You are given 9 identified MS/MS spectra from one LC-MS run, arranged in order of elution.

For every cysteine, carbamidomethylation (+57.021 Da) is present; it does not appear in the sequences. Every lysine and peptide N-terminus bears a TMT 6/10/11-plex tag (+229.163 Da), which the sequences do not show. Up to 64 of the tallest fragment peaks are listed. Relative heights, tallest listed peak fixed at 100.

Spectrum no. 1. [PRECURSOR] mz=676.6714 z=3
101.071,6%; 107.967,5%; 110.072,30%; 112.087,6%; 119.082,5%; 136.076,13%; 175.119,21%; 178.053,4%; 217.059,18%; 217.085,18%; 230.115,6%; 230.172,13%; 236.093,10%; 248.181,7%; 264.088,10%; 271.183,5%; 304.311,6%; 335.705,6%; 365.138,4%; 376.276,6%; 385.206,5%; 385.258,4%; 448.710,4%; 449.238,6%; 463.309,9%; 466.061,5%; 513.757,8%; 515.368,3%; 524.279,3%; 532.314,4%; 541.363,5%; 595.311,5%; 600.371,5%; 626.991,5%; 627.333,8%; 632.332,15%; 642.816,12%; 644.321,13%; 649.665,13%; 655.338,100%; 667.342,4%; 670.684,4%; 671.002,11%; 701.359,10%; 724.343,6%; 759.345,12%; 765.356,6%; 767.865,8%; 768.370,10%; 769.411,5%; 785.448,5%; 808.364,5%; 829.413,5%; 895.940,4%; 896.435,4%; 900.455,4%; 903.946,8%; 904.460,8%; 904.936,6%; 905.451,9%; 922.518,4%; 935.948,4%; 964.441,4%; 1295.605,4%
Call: CM[Oxidation]IDQAHQEERPIR (90%)
Taxon: Rattus norvegicus
Annotation:
m/z 101.071: imm. Q
m/z 110.072: imm. H
m/z 112.087: imm. R-NH3
m/z 175.119: y1
m/z 230.172: tag ion
m/z 271.183: y4++
m/z 335.705: y5++
m/z 385.258: y3
m/z 524.279: y8-NH3++
m/z 541.363: y4
m/z 632.332: y10++
m/z 655.338: prec-CH4SO+++
m/z 671.002: prec-NH3+++
m/z 765.356: b4
m/z 829.413: b5-CH4SO
m/z 900.455: b6-CH4SO
m/z 964.441: b6

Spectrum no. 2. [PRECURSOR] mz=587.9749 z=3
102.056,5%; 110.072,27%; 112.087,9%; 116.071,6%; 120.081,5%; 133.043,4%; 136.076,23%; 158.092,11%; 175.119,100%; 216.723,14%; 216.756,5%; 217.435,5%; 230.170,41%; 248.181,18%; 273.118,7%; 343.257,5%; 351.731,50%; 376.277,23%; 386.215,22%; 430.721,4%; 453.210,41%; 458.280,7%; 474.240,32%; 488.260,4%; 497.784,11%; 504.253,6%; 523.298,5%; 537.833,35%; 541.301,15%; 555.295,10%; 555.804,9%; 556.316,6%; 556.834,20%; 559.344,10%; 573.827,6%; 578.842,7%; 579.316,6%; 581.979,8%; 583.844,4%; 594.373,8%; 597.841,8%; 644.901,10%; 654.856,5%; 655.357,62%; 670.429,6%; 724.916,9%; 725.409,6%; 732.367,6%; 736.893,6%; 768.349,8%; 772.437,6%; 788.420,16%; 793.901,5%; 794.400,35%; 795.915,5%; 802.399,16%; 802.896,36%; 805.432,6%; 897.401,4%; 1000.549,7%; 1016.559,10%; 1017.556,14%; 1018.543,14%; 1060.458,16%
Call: KDYESLDYDR (99%)
Taxon: Rattus norvegicus
Annotation:
m/z 102.056: imm. E
m/z 112.087: imm. R-NH3
m/z 136.076: imm. Y
m/z 158.092: y1-NH3
m/z 175.119: y1
m/z 230.170: tag ion
m/z 273.118: y2-NH3
m/z 351.731: b2++
m/z 453.210: y3
m/z 497.784: b4++
m/z 541.301: b5++
m/z 597.841: b6++
m/z 655.357: b7++
m/z 736.893: b8++
m/z 768.349: y6
m/z 794.400: b9++
m/z 897.401: y7
m/z 1060.458: y8

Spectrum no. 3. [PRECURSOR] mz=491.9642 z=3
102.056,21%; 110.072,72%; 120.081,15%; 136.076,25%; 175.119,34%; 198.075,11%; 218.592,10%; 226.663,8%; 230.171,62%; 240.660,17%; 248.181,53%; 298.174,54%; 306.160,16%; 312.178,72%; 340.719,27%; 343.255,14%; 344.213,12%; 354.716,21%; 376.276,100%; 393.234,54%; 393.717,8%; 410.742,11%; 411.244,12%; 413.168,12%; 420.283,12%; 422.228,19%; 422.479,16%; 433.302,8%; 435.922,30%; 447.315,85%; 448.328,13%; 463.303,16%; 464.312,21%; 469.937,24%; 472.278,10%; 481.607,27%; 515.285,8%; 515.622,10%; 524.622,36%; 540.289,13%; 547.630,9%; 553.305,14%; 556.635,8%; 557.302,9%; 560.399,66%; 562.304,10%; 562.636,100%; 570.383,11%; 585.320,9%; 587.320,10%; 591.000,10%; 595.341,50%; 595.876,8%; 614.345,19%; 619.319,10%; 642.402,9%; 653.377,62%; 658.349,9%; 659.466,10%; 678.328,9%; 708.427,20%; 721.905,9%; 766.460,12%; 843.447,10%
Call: LHDIIIIDHR (99%)
Taxon: Rattus norvegicus
Annotation:
m/z 110.072: imm. H
m/z 175.119: y1
m/z 230.171: tag ion
m/z 240.660: b2++
m/z 298.174: b3++
m/z 312.178: y2
m/z 343.255: b1
m/z 354.716: b4++
m/z 540.289: y4
m/z 595.341: b3
m/z 653.377: y5
m/z 708.427: b4
m/z 766.460: y6

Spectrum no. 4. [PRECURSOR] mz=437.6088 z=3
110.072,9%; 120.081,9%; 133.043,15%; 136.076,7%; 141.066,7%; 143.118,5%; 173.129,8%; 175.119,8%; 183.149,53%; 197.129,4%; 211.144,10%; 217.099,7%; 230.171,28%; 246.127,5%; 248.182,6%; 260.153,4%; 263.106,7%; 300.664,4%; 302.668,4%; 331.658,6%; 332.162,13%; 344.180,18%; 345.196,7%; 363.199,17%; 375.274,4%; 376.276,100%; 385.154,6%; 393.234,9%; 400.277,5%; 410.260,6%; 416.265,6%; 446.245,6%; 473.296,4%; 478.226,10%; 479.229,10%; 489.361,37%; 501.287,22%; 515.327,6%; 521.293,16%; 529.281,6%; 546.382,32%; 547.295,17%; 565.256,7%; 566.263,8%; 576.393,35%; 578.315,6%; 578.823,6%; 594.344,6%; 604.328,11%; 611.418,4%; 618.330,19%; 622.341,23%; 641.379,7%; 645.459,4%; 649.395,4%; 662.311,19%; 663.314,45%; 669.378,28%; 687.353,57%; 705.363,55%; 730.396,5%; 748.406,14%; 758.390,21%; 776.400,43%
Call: YQTLSLK (99%)
Taxon: Rattus norvegicus
Annotation:
m/z 136.076: imm. Y
m/z 230.171: tag ion
m/z 376.276: y1
m/z 393.234: b1
m/z 489.361: y2
m/z 521.293: b2
m/z 576.393: y3
m/z 594.344: a3
m/z 604.328: b3-H2O
m/z 622.341: b3

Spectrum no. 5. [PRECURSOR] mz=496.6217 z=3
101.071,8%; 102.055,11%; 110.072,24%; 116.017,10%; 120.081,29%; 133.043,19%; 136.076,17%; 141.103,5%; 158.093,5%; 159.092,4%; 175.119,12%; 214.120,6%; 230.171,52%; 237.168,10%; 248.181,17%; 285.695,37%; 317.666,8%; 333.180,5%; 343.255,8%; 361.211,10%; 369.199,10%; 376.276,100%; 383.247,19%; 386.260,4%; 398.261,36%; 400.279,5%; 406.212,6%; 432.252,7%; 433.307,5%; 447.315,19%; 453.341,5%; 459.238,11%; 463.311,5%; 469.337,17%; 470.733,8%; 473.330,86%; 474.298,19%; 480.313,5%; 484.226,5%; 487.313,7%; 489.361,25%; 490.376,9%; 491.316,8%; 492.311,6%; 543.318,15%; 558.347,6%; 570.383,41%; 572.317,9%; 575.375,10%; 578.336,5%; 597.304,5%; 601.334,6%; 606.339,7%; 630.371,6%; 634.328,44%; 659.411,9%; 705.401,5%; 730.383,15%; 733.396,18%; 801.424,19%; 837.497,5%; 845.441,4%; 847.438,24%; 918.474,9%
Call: MLCVNAPPK (99%)
Taxon: Rattus norvegicus
Annotation:
m/z 133.043: imm. C(cam)
m/z 214.120: internal-VN
m/z 230.171: tag ion
m/z 237.168: y2++
m/z 285.695: y3++
m/z 361.211: b1
m/z 376.276: y1
m/z 473.330: y2
m/z 474.298: b2
m/z 570.383: y3
m/z 634.328: b3
m/z 705.401: a4
m/z 733.396: b4
m/z 837.497: y6-NH3
m/z 847.438: b5
m/z 918.474: b6

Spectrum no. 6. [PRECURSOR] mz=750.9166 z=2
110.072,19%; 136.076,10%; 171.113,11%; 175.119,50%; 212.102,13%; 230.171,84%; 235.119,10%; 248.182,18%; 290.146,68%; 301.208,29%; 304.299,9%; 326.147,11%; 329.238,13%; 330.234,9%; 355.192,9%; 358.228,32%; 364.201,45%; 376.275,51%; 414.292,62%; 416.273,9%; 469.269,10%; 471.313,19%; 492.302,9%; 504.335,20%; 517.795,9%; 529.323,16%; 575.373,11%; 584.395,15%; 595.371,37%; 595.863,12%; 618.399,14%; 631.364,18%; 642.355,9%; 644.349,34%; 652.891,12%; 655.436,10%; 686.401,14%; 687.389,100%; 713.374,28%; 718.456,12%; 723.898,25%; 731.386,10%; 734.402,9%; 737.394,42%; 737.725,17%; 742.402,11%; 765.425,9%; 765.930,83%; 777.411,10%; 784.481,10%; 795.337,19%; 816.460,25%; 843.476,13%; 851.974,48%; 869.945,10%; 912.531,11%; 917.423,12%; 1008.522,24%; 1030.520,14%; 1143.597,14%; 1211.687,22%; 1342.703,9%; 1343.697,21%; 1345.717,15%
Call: QLLAEQLADDR (99%)
Taxon: Rattus norvegicus
Annotation:
m/z 175.119: y1
m/z 230.171: tag ion
m/z 290.146: y2
m/z 330.234: a1
m/z 358.228: b1
m/z 471.313: b2
m/z 584.395: b3
m/z 655.436: b4
m/z 742.402: prec-NH3++
m/z 784.481: b5
m/z 912.531: b6
m/z 917.423: y8
m/z 1030.520: y9
m/z 1143.597: y10
m/z 1211.687: b9

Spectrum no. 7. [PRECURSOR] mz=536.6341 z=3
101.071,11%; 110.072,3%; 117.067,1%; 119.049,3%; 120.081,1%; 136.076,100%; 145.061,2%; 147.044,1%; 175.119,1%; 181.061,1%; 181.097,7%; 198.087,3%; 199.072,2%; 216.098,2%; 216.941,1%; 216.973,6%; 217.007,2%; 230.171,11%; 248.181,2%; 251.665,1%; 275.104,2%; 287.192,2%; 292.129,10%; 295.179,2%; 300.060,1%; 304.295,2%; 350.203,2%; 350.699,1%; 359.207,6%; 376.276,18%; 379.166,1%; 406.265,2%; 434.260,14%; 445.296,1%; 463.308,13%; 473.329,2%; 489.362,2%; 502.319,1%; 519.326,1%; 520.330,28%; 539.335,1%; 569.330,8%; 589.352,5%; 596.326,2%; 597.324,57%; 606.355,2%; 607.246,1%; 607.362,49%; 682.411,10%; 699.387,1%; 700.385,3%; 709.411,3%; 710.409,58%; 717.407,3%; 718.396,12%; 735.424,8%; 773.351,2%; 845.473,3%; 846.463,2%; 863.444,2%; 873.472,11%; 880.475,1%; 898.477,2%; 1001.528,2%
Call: GFYIYQSGSK (99%)
Taxon: Rattus norvegicus
Annotation:
m/z 101.071: imm. Q
m/z 117.067: internal-SG-CO
m/z 120.081: imm. F
m/z 136.076: imm. Y
m/z 145.061: internal-SG
m/z 198.087: internal-QS-H2O
m/z 216.098: internal-QS
m/z 230.171: tag ion
m/z 251.665: y3-H2O++
m/z 287.192: b1
m/z 292.129: internal-YQ
m/z 295.179: y4-H2O++
m/z 359.207: y5-H2O++
m/z 376.276: y1
m/z 406.265: a2
m/z 434.260: b2
m/z 445.296: y2-H2O
m/z 463.308: y2
m/z 502.319: y3-H2O
m/z 520.330: y3
m/z 569.330: a3
m/z 589.352: y4-H2O
m/z 597.324: b3
m/z 607.362: y4
m/z 682.411: a4
m/z 710.409: b4
m/z 717.407: y5-H2O
m/z 718.396: y5-NH3
m/z 735.424: y5
m/z 845.473: a5
m/z 873.472: b5
m/z 880.475: y6-H2O
m/z 898.477: y6
m/z 1001.528: b6

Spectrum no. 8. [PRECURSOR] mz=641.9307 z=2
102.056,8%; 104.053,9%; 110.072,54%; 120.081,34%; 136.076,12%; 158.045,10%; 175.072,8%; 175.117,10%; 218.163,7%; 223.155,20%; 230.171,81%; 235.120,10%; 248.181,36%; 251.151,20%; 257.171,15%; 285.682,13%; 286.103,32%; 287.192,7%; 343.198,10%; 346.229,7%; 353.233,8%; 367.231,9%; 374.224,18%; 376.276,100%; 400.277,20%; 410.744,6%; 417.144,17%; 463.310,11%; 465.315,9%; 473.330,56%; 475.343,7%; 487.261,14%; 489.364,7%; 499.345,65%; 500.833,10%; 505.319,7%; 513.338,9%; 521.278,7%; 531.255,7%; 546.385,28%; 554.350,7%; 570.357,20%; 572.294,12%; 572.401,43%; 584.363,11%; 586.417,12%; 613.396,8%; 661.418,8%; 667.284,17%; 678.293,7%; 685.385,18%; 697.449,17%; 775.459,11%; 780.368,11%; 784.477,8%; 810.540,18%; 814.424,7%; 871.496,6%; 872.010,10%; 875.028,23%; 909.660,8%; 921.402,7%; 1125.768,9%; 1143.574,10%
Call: GSPIILPK (99%)
Taxon: Rattus norvegicus
Annotation:
m/z 230.171: tag ion
m/z 287.192: b1
m/z 346.229: a2
m/z 374.224: b2
m/z 376.276: y1
m/z 473.330: y2
m/z 584.363: b4
m/z 586.417: y3
m/z 697.449: b5
m/z 810.540: b6

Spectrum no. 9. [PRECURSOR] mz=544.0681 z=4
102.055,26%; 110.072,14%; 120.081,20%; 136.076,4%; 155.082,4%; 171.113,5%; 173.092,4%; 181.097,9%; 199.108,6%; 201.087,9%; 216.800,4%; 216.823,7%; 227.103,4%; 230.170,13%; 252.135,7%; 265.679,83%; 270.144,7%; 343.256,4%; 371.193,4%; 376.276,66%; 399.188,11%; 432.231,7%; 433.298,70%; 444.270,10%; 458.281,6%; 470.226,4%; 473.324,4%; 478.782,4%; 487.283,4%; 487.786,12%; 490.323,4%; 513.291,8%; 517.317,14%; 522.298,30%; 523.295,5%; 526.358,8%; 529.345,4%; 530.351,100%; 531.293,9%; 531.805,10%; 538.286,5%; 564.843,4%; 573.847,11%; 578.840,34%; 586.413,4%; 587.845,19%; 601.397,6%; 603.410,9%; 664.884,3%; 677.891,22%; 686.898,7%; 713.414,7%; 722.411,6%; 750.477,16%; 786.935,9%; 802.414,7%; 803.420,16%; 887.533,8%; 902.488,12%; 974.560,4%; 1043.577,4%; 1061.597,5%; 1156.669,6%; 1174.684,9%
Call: LFIFHSSLPTAEAPGK (99%)
Annotation:
m/z 102.055: imm. E
m/z 110.072: imm. H
m/z 120.081: imm. F
m/z 155.082: internal-PG
m/z 171.113: internal-PT-CO
m/z 173.092: internal-TA
m/z 181.097: internal-PT-H2O
m/z 199.108: internal-PT
m/z 201.087: internal-AE
m/z 230.170: tag ion
m/z 252.135: internal-PTA-H2O
m/z 265.679: y3++
m/z 270.144: internal-PTA
m/z 343.256: b1
m/z 376.276: y1
m/z 399.188: internal-PTAE
m/z 433.298: y2
m/z 444.270: b5++
m/z 470.226: internal-PTAEA
m/z 478.782: b6-H2O++
m/z 487.786: b6++
m/z 490.323: b2
m/z 522.298: b7-H2O++
m/z 530.351: y3
m/z 578.840: b8-H2O++
m/z 587.845: b8++
m/z 603.410: b3
m/z 677.891: b10-H2O++
m/z 686.898: b10++
m/z 722.411: b11++
m/z 750.477: b4
m/z 786.935: b12++
m/z 887.533: b5
m/z 974.560: b6
m/z 1043.577: b7-H2O
m/z 1061.597: b7
m/z 1156.669: b8-H2O
m/z 1174.684: b8

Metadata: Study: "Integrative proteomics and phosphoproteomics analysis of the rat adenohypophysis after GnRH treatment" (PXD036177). Material from Rattus norvegicus was analysed. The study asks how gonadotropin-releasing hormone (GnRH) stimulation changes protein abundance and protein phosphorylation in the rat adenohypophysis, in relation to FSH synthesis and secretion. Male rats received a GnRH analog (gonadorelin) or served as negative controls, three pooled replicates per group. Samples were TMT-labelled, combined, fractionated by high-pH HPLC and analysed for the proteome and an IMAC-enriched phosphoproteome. Sample details: material: adenohypophysis; multiplexed conditions: negative control and GnRH (gonadorelin) treated. Protease: trypsin. Data were collected with HCD fragmentation on Q Exactive HF.